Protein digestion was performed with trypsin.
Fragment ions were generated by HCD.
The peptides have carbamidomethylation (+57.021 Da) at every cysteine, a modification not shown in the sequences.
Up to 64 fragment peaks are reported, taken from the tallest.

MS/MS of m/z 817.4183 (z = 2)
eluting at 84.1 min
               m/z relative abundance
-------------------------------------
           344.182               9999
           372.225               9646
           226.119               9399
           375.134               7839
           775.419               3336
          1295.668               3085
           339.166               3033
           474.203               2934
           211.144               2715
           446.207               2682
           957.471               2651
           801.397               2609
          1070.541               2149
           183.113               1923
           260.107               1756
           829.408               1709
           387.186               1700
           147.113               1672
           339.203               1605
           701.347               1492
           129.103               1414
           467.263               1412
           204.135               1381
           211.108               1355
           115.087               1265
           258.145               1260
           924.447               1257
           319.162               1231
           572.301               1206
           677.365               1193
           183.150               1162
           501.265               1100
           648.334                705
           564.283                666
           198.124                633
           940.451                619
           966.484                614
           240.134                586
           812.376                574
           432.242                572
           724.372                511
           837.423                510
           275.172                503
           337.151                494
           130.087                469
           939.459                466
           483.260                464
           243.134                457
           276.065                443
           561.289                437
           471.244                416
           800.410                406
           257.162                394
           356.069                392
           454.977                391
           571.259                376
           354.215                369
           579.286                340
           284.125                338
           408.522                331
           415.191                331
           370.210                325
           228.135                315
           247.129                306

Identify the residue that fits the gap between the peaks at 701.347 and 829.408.
The separation is 128.061, consistent with glutamine (Q) at residue mass 128.059.

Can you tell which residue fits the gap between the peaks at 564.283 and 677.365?
The gap comes to 113.082. The residue that fits is leucine or isoleucine (L/I), residue mass 113.084.

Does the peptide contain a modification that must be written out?
Yes, the following: cyclisation to pyroglutamate on the N-terminus.

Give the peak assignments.
| m/z | ion |
|---|---|
| 129.103 | y1-H2O |
| 130.087 | y1-NH3 |
| 147.113 | y1 |
| 183.113 | a2 |
| 211.108 | b2 |
| 257.162 | y2-H2O |
| 258.145 | y2-NH3 |
| 275.172 | y2 |
| 339.166 | b3 |
| 339.203 | PQL internal |
| 354.215 | y3-H2O |
| 370.210 | QLQ internal |
| 372.225 | y3 |
| 467.263 | QPQL internal |
| 483.260 | y4-H2O |
| 501.265 | y4 |
| 564.283 | b5 |
| 572.301 | y5 |
| 648.334 | y11++ |
| 677.365 | b6 |
| 701.347 | y6 |
| 812.376 | y7-NH3 |
| 829.408 | y7 |
| 939.459 | y8-H2O |
| 940.451 | y8-NH3 |
| 957.471 | y8 |
| 1070.541 | y9 |
| 1295.668 | y11 |

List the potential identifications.
(pyro)-QVQPQLQQEAEPQK
Estimated probability: 99%
Close rivals: none found

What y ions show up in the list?
y1, y2, y3, y4, y5, y6, y7, y8, y9 and y11.

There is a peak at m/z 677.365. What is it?
m/z: 677.365 | Ion: b6 | Description: the first 6 residues (QVQPQL), charge 1+

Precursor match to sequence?
The theoretical value, m/z 817.4127, yields a relative error of +6.9 ppm.